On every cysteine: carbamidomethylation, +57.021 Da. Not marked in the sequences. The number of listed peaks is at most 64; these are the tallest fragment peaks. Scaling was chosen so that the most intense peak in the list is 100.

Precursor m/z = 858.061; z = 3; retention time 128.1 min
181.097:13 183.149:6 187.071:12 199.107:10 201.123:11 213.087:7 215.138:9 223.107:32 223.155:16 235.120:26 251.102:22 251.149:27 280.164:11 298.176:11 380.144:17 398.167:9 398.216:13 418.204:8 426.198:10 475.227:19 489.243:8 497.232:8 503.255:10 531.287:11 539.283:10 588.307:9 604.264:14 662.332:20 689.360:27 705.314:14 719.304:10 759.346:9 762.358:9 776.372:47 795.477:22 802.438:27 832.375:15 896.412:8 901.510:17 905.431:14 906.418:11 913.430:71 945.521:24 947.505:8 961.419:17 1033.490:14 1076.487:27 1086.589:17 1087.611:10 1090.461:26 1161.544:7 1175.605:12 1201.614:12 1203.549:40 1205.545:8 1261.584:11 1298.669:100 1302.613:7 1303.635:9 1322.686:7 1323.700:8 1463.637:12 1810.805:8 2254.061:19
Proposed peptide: GEMPPHIFSISDNAYHNMLQDR
P(correct): 99%
Could also be: nothing close
PTMs: none
Chemical formula: C111H166N32O35S2
Share of listed intensity explained: 26%
Bonds covered: 11 of 21
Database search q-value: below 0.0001
Neutral mass: 2571.161 Da
Residues the ladder does not order: G1-E2, M3-I7, S9-I10, S11-D12, N13-A14, Q20-R22
Fragment matches:
181.097 13 none
183.149 6 none
187.071 12 b2
199.107 10 none
201.123 11 none
213.087 7 none
215.138 9 none
223.107 32 none
223.155 16 none
235.120 26 none
251.102 22 none
251.149 27 none
280.164 11 none
298.176 11 none
380.144 17 none
398.167 9 none
398.216 13 int. HIF
418.204 8 y3
426.198 10 none
475.227 19 none
489.243 8 none
497.232 8 none
503.255 10 none
531.287 11 y4
539.283 10 none
588.307 9 none
604.264 14 none
662.332 20 y5
689.360 27 none
705.314 14 none
719.304 10 none
759.346 9 y6-NH3
762.358 9 b7
776.372 47 y6
795.477 22 none
802.438 27 none
832.375 15 y14²⁺
896.412 8 y7-NH3
901.510 17 none
905.431 14 none
906.418 11 none
913.430 71 y7
945.521 24 none
947.505 8 none
961.419 17 none
1033.490 14 none
1076.487 27 y8
1086.589 17 none
1087.611 10 none
1090.461 26 none
1161.544 7 none
1175.605 12 none
1201.614 12 none
1203.549 40 none
1205.545 8 none
1261.584 11 y10
1298.669 100 none
1302.613 7 none
1303.635 9 none
1322.686 7 none
1323.700 8 none
1463.637 12 y12
1810.805 8 y15
2254.061 19 none

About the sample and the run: The origin of the sample is Schistosoma mansoni. Sample conditions: material: male posterior third (back end); time: adult, 45 days after mouse infection; sex: male. Peptides were produced with trypsin as the protease.